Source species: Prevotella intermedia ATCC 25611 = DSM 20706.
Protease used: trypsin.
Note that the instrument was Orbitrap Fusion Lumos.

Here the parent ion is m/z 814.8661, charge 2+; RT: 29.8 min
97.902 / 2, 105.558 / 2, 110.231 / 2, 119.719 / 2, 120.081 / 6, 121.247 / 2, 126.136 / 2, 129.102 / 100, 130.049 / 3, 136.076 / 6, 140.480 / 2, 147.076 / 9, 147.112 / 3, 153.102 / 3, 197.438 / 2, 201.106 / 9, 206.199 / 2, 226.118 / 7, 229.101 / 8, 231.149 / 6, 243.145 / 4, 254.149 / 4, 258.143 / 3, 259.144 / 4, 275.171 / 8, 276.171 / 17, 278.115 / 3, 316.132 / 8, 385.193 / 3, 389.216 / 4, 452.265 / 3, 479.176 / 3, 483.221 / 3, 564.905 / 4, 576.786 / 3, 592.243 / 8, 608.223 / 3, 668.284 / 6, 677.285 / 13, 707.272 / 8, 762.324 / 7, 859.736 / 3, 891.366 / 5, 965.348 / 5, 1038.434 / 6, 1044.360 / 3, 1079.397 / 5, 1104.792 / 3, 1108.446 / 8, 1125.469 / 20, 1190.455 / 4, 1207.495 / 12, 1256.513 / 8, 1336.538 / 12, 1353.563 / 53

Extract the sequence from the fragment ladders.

Neutral precursor mass: 1627.718 Da, from m/z 814.8661 at charge 2+.

y series, C-terminal end first, starting from the mass of water plus a proton (19.018):
y1 147.076: +128.058 = Q
y2 275.171: +128.095 = K
y3 389.216: +114.045 = N
y? 762.324: +373.108 = a gap that this step does not resolve
y? 891.366: +129.042 = E
y? 1038.434: +147.068 = F
y? 1125.469: +87.035 = S
y? 1256.513: +131.044 = M
y? 1353.563: +97.050 = P
Beyond the last y ion, up to the whole peptide (MH+): 275.16 = a gap that fits F + K (order open)

Combined: {275.16}PMSFE{373.108}NKQ. These steps give only the mass of each gap.

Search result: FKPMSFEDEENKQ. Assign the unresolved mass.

275.16 = FK (calculated 275.163)
373.108 = DEE (calculated 373.112)
Whole peptide: calculated 1627.719 Da, measured 1627.718.

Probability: 99%
Ions assigned: 120.08 = imm. F, 130.05 = y1-NH3, 147.08 = y1, 201.11 = internal PM-CO, 229.10 = internal PM, 243.15 = internal NK, 258.14 = y2-NH3, 259.14 = b2-NH3, 275.17 = y2, 276.17 = b2, 316.13 = internal PMS, 389.22 = y3, 479.18 = internal SFED, 592.24 = internal PMSFE, 668.28 = y11-H2O²⁺, 677.29 = y11²⁺, 707.27 = internal PMSFED, 762.32 = y6, 891.37 = y7, 1038.43 = y8, 1108.45 = y9-NH3, 1125.47 = y9, 1256.51 = y10, 1353.56 = y11